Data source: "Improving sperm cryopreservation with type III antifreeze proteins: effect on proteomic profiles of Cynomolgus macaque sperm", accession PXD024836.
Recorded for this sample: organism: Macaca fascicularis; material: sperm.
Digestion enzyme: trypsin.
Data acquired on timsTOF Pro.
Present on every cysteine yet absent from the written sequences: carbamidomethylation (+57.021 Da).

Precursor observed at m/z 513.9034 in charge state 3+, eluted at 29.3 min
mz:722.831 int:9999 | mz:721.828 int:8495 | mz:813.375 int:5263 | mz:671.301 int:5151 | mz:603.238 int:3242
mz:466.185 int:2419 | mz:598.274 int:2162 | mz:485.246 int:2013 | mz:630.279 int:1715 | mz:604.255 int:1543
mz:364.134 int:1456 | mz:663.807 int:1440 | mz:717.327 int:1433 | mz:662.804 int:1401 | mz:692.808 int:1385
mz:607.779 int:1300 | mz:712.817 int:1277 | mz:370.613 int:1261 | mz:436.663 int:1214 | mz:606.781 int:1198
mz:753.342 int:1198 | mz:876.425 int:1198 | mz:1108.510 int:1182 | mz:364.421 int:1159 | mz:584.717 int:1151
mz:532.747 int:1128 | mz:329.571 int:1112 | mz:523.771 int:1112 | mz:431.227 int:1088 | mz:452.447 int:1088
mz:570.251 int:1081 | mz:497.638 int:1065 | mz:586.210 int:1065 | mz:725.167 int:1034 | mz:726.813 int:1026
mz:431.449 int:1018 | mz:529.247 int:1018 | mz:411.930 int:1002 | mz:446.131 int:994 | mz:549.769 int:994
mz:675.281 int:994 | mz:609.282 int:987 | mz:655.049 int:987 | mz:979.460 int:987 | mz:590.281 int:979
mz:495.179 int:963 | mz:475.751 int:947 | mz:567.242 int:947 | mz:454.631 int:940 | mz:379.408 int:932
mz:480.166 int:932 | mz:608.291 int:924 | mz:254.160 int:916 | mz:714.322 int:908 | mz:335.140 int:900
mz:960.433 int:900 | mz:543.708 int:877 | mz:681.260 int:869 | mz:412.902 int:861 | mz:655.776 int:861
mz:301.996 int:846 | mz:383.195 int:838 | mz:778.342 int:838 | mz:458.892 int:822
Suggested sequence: PTENERPIHMCR, 0.99
Calculated monoisotopic mass: 1538.7082 Da; Precursor mass error: -12.9 ppm; Explained intensity: 36%; Measured neutral mass: 1538.688 Da; Specificity: one end was not made by the enzyme
Peak annotations: y11++ 721.83, y6 813.38, y10++ 671.30, y4 603.24, y3 466.19, y9-NH3++ 598.27, y7++ 485.25, y11-H2O++ 712.82, y9++ 606.78, y4-NH3 586.21, b9-NH3++ 529.25, y8++ 549.77, y2 335.14